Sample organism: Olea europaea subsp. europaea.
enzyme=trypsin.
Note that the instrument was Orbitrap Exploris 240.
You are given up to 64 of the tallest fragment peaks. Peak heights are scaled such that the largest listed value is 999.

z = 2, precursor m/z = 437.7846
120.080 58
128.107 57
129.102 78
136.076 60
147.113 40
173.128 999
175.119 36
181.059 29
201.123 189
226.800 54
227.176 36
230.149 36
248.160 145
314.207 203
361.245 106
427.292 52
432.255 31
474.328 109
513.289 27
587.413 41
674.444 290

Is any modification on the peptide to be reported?
No.

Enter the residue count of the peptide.
8 residues long.

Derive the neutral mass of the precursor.
M = (m/z − 1.00728) × 2 = 873.555 Da.

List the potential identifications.
SISILLTK - 99%

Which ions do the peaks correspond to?
y_1-18 129.102, y_1 147.113, a_2 173.128, b_2 201.123, internal IL 227.176, y_2-18 230.149, y_2 248.160, internal ISI 314.207, y_3 361.245, internal ISIL 427.292, y_4 474.328, y_5 587.413, y_6 674.444

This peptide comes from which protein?
CS domain-containing protein (OLEA9_A116606, A0A8S0QFH1), residues 213 to 220 (not unique: other genes encoding it, 2).

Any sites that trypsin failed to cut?
No missed sites.

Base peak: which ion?
Ion: a_2. m/z: 173.128. Corresponds to the first 2 residues (SI), charge 1+, minus CO.